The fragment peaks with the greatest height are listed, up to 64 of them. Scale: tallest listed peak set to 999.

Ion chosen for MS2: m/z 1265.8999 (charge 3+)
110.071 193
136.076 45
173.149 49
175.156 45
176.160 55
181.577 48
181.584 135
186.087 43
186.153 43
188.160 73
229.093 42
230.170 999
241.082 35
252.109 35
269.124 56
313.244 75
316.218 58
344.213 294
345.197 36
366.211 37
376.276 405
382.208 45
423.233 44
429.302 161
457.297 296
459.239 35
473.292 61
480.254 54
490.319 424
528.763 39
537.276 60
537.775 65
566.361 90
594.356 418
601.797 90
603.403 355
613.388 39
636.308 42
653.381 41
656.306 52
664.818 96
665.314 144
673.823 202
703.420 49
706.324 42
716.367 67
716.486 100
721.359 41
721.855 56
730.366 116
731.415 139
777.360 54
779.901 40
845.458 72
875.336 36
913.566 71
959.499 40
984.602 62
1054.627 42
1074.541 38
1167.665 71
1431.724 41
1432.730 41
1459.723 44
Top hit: (tmt)-NIHHNNNESGLVLS(ph)AQES(ph)VNS(ph)AS(ph)QIINK(tmt) - fair
Observed mass: 3794.678 Da
Ion assignments:
110.071 193 imm(H)
136.076 45 ?
173.149 49 ?
175.156 45 ?
176.160 55 ?
181.577 48 ?
181.584 135 ?
186.087 43 ?
186.153 43 ?
188.160 73 ?
229.093 42 internal NN
230.170 999 intact tag
241.082 35 ?
252.109 35 internal HN
269.124 56 ?
313.244 75 ?
316.218 58 a1
344.213 294 b1
345.197 36 ?
366.211 37 b4^2+
376.276 405 y1
382.208 45 ?
423.233 44 b5^2+
429.302 161 a2
457.297 296 b2
459.239 35 ?
473.292 61 y2-17
480.254 54 b6^2+
490.319 424 y2
528.763 39 b7-17^2+
537.276 60 b7^2+
537.775 65 b7^2+ 13C
566.361 90 a3
594.356 418 b3
601.797 90 b8^2+
603.403 355 y3
613.388 39 ?
636.308 42 b9-18^2+
653.381 41 ?
656.306 52 ?
664.818 96 b10-18^2+
665.314 144 b10-17^2+
673.823 202 b10^2+
703.420 49 a4
706.324 42 ?
716.367 67 ?
716.486 100 y4
721.359 41 b11-18^2+
721.855 56 b11-17^2+
730.366 116 b11^2+
731.415 139 b4
777.360 54 ?
779.901 40 b12^2+
845.458 72 b5
875.336 36 ?
913.566 71 y6-98
959.499 40 b6
984.602 62 y7-98
1054.627 42 ?
1074.541 38 ?
1167.665 71 ?
1431.724 41 a11
1432.730 41 a11 13C
1459.723 44 b11

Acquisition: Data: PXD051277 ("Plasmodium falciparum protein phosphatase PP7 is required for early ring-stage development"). Source organism: Plasmodium falciparum 3D7. Proteins were digested with trypsin. Fragmentation was carried out by HCD, with Orbitrap Eclipse as the instrument.